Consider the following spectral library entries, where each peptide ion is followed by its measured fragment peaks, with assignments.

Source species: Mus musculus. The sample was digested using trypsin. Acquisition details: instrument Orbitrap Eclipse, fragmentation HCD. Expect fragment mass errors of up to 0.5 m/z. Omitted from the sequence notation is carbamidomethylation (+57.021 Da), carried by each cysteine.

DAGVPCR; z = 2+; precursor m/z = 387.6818
(175.28,7)
(181.05,6)
(185.10,10)
(187.09,31) b2
(193.17,7)
(195.07,6)
(199.10,9)
(201.12,13)
(209.11,6)
(216.63,11)
(218.15,9)
(244.10,44) b3
(246.18,9)
(258.13,9)
(260.12,7)
(288.10,13)
(315.16,11) a4
(328.25,10)
(334.89,11)
(341.20,7)
(343.37,8)
(346.24,11)
(352.31,7)
(372.81,10)
(415.17,16) y3-NH3
(432.19,100) y3
(445.21,17)
(461.23,23)
(476.27,6)
(515.31,6)
(531.29,8) y4
(533.28,13)
(554.28,7)
(555.49,11)
(574.39,42)
(580.26,6)
(588.40,52) y5
(590.37,15)
(644.24,6)
(661.35,18)
How sure: 98%

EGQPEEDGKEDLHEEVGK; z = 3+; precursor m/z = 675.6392
(186.13,13) y2-H2O
(204.10,9) y2
(269.24,5)
(297.21,16) b3-H2O
(303.16,5) y3
(315.14,11) b3
(349.71,6) y6²⁺
(406.26,8) y7²⁺
(561.15,7) y5
(561.97,11)
(571.06,37) y15³⁺
(571.78,5)
(586.46,10)
(607.49,9)
(608.17,10) b16³⁺ or b11²⁺
(620.59,5)
(657.38,8)
(658.55,5)
(663.94,15)
(665.02,5)
(666.52,19)
(669.26,81)
(670.57,8)
(672.91,27)
(678.22,7) y12²⁺
(704.63,5)
(734.05,5) y13-H2O²⁺
(742.99,14) y13²⁺
(773.00,9)
(780.33,5)
(782.66,6)
(807.44,10) y14²⁺
(838.00,6)
(846.70,5)
(847.26,8) y15-H2O²⁺ or y15-NH3²⁺
(855.40,5)
(855.93,100) y15²⁺
(856.49,39)
(857.07,6)
(1055.42,5) y9
How sure: 99%

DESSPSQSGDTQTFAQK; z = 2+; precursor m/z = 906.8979
(216.35,20)
(217.24,21) a2
(244.91,25) b2
(257.03,17)
(258.03,18) y2-NH3
(303.47,11)
(313.17,25)
(314.14,16)
(331.94,14) b3
(346.35,19) y3
(401.23,24) b4-H2O
(415.43,11)
(468.84,12)
(493.26,25) y4
(494.55,13)
(516.16,11) b5
(594.58,18)
(659.69,10)
(688.46,14)
(689.19,21)
(697.84,100) y13²⁺
(718.71,11)
(732.51,12)
(741.35,12) y14²⁺
(742.26,11)
(801.14,12)
(808.68,22)
(823.45,33) y7
(848.60,14)
(853.12,10)
(866.58,14)
(874.22,12)
(889.67,18)
(893.64,19)
(896.72,10)
(900.28,11)
(902.60,15)
(960.27,10)
(995.38,17) y9
(1053.13,10)
How sure: 99%

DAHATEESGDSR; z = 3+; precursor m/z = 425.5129
(209.17,5)
(217.20,6)
(219.07,10)
(227.54,10)
(241.31,5)
(262.23,18) y2
(274.21,10)
(291.85,5)
(296.29,5)
(297.12,6)
(307.95,4)
(317.05,7)
(324.16,5) b3
(336.36,6)
(338.47,14)
(340.71,100)
(390.23,7) y7²⁺
(392.81,6)
(393.75,17)
(395.17,6) b4
(399.22,6)
(416.64,12)
(417.20,5) y4-NH3
(419.45,5)
(421.67,7)
(454.29,22)
(485.56,6)
(496.21,5) b5
(521.18,8) y5
(529.48,6)
(572.62,17)
(573.21,4)
(583.31,10)
(604.33,8)
(675.14,7)
(680.37,68)
(705.27,14)
(713.36,7)
(764.30,5)
(842.39,5)
How sure: 99%